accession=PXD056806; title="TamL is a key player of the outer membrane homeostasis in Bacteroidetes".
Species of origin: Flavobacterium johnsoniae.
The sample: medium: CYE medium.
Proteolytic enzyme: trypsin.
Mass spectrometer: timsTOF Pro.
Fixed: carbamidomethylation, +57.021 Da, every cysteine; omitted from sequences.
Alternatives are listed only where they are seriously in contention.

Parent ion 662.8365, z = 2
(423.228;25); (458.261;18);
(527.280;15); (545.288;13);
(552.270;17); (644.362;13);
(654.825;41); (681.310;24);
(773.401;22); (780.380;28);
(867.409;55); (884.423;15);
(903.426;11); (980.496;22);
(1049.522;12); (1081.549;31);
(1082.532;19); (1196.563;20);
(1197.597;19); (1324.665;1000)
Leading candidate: KDTLSVEEFEK 0.99
Elemental formula: C58H93N13O22
Calculated monoisotopic mass: 1323.6558 Da
Error: +2.0 ppm
Protein: Uncharacterized protein (Fjoh_0504, A5FMM2)
Assignments:
m/z 423.228: y3
m/z 458.261: b4
m/z 527.280: b5-H2O
m/z 545.288: b5
m/z 552.270: y4
m/z 644.362: b6
m/z 681.310: y5
m/z 773.401: b7
m/z 780.380: y6
m/z 867.409: y7
m/z 884.423: b8-H2O
m/z 980.496: y8
m/z 1049.522: b9
m/z 1081.549: y9
m/z 1196.563: y10
m/z 1324.665: parent